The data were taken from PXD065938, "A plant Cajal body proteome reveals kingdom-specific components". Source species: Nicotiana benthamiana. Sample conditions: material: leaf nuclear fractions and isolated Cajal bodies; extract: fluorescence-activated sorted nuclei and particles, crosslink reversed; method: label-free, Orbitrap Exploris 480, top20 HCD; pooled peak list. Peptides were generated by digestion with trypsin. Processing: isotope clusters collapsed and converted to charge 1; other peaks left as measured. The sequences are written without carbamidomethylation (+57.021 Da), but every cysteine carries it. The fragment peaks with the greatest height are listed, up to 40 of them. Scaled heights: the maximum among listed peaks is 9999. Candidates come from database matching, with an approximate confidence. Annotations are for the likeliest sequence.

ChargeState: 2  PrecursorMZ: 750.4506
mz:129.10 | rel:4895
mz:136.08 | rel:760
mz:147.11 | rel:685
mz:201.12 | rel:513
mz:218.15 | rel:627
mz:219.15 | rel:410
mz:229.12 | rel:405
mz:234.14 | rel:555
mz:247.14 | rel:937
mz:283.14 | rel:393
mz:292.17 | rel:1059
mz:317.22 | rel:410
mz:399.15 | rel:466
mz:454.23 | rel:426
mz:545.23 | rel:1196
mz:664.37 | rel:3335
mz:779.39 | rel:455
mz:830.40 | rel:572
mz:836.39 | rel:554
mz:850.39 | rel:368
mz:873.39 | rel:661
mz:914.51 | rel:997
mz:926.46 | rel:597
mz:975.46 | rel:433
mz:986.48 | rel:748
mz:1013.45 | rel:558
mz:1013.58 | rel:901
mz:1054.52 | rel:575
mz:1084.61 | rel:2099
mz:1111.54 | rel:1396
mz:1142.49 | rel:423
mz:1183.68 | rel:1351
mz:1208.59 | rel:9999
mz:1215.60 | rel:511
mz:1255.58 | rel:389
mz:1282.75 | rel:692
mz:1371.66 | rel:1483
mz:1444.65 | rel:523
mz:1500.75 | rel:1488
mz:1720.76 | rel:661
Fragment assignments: 129.10 (y1-H2O), 136.08 (imm(Y)), 147.11 (y1), 201.12 (y2-NH3), 218.15 (y2), 317.22 (y3), 914.51 (b8), 1013.58 (b9), 1084.61 (b10), 1183.68 (b11), 1282.75 (b12)
Likeliest peptide: YIRPVVADVAVVAK
Conf.: fairly confident, 90%
Elemental formula: C70H118N18O18 | Theoretical neutral mass: 1498.8871 Da | Error: -0.3 ppm | Intensity explained: 31% | Bond coverage: 6 of 13 | Residues whose order the peaks leave open: Y1-D8